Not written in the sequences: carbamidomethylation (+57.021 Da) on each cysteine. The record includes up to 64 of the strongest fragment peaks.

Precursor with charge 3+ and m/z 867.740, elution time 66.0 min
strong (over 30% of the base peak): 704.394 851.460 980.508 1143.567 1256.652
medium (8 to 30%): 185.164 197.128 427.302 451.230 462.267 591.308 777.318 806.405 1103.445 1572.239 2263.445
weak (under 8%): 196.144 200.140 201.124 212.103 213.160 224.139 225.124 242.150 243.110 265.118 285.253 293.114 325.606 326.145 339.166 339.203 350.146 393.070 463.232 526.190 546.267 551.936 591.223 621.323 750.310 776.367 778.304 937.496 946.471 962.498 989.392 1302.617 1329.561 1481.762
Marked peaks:
1143.567 y9
1256.652 y10
980.508 y8
851.460 y7
704.394 y6
1103.445 b10-NH3
591.308 y5
462.267 y4
777.318 b7-H2O
242.150 b2
1481.762 y12
778.304 b7-NH3
339.203 PQL internal
326.145 PNN internal
989.392 b9-NH3
225.124 b2-NH3
962.498 y8-H2O
339.166 b3-H2O
265.118 YE-CO internal
224.139 b2-H2O
293.114 YE internal
212.103 PN internal
201.124 SL internal
Interpretation: QLDEDGHPNNPQLYEFLESSLR
Match confidence: 0.90
Alternatives: none in contention
Chemical formula: C113H169N31O40; Calculated monoisotopic mass: 2600.2143 Da; Intensity explained: 68%; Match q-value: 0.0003; From protein: Coatomer subunit gamma (G4V6J3); Position in protein: 245-266; Taxon: Schistosoma mansoni; Neutral mass: 2600.198 Da

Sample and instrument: The sample analysed here came from Schistosoma mansoni. The peptides result from digestion with trypsin.